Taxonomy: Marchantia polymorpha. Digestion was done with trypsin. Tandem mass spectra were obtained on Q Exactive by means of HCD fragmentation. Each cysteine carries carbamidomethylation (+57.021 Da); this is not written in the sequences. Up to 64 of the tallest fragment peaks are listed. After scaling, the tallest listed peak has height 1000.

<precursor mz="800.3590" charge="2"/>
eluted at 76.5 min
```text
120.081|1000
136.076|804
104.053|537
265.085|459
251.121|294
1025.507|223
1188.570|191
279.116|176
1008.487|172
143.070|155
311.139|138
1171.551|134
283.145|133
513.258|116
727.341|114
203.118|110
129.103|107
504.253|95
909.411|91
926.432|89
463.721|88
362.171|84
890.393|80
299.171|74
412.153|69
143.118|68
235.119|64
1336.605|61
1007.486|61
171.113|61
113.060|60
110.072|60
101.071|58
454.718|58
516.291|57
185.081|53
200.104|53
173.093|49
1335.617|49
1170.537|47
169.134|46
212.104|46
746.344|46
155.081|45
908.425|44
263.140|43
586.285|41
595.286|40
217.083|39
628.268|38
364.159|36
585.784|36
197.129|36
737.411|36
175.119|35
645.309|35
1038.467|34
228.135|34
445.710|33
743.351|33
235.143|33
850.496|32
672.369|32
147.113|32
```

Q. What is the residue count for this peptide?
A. Residue count: 13.

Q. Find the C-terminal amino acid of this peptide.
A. D = aspartate.

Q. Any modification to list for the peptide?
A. Modifications to report: none.

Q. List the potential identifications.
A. QAVPHETYVYFMD
Certainty: 0.99

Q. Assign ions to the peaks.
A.
101.071 a1
104.053 immonium M
110.072 immonium H
120.081 immonium F
136.076 immonium Y
143.118 AV-CO internal
169.134 VP-CO internal
171.113 AV internal
197.129 VP internal
200.104 b2
235.119 PH internal
235.143 YV-CO internal
251.121 FM-CO internal
263.140 YV internal
265.085 y2
279.116 FM internal
283.145 YF-CO internal
299.171 b3
311.139 YF internal
364.159 PHE internal
412.153 y3
454.718 b8-H2O 2+
463.721 b8 2+
504.253 b9-H2O 2+
513.258 b9 2+
585.784 b10-H2O 2+
586.285 b10-NH3 2+
645.309 b6-NH3
727.341 PHETYV internal
746.344 b7-NH3
908.425 b8-H2O
909.411 b8-NH3
926.432 b8
1007.486 b9-H2O
1008.487 b9-NH3
1025.507 b9
1171.551 b10-NH3
1188.570 b10
1335.617 b11

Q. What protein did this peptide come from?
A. PCI domain-containing protein (AXG93_1217s1130, A0A176VU50), residues 165 to 177.

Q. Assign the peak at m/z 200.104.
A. Ion b2 is the peak at m/z 200.104: the first 2 residues (QA), charge 1+.

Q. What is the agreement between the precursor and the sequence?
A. The deviation from the calculated m/z of 800.3610 is -2.6 ppm.

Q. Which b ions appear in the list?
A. b2, b3, b8, b9, b10 and b11.